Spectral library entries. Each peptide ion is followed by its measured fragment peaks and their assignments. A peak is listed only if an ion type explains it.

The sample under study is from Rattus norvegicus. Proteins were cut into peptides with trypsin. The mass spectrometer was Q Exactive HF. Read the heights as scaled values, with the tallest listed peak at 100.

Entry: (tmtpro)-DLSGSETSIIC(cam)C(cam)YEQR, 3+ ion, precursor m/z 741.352
136.076 : 18 <imm Y>
175.119 : 41 <y1>
303.177 : 19 <y2>
305.214 : 20 <tag ion>
420.240 : 13 <b1>
432.220 : 7 <y3>
533.325 : 19 <b2>
595.283 : 14 <y4>
620.357 : 20 <b3>
736.416 : 8 <a5>
746.400 : 40 <b5-H2O>
755.314 : 34 <y5>
764.411 : 37 <b5>
875.442 : 16 <b6-H2O>
893.453 : 32 <b6>
898.318 : 7 <y6-NH3>
915.343 : 98 <y6>
976.490 : 15 <b7-H2O>
994.501 : 13 <b7>
1028.428 : 100 <y7>
1063.522 : 63 <b8-H2O>
1081.534 : 20 <b8>
1141.512 : 20 <y8>
1194.618 : 8 <b9>
1228.544 : 16 <y9>
1329.594 : 9 <y10>
Confidence in the match: 99%